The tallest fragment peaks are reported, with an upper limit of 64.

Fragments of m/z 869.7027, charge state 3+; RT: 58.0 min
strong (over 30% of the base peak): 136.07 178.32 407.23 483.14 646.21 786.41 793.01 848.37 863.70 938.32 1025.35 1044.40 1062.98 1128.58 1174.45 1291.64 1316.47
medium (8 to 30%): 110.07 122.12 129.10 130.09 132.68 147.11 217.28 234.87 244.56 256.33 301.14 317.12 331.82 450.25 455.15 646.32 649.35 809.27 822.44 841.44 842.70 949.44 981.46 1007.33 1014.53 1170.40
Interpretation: DDDHYYESYQYNDIHEIM(+15.99)LK
Confidence: 0.99
Formula: C115H159N27O41S
Theoretical neutral mass: 2606.0907 Da
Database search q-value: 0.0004
Measured neutral mass: 2606.086 Da
Residues whose order the peaks leave open: D3-H4, Y9-Q10
What each peak is:
* 848.37 = precursor-CH4SO+++
* 136.07 = Y immonium
* 863.70 = precursor-H2O+++
* 1062.98 = y(16)++
* 786.41 = y(6)
* 646.21 = b(5)
* 1128.58 = y(9)
* 938.32 = b(7)
* 1025.35 = b(8)
* 793.01 = y(18)+++
* 407.23 = y(3)
* 483.14 = b(4)
* 1291.64 = y(10)
* 1174.45 = b(18)++
* 1044.40 = b(16)++
* 1316.47 = b(10)
* 110.07 = H immonium
* 646.32 = y(10)++
* 981.46 = y(15)++
* 1170.40 = b(9)-H2O
* 809.27 = b(6)
* 1007.33 = b(8)-H2O
* 649.35 = y(5)
* 455.15 = a(4)
* 450.25 = y(7)++
* 147.11 = y(1)
* 1014.53 = y(8)
* 949.44 = y(15)-CH4SO++
* 130.09 = y(1)-NH3
* 129.10 = y(1)-H2O

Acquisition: The study covers Yarrowia lipolytica and Rhodotorula toruloides. Sample details: strain: IFO0880; material: cells; method: label-free data-dependent acquisition, Orbitrap Fusion Lumos. Digestion of the proteins employed trypsin. The method of fragmentation was HCD.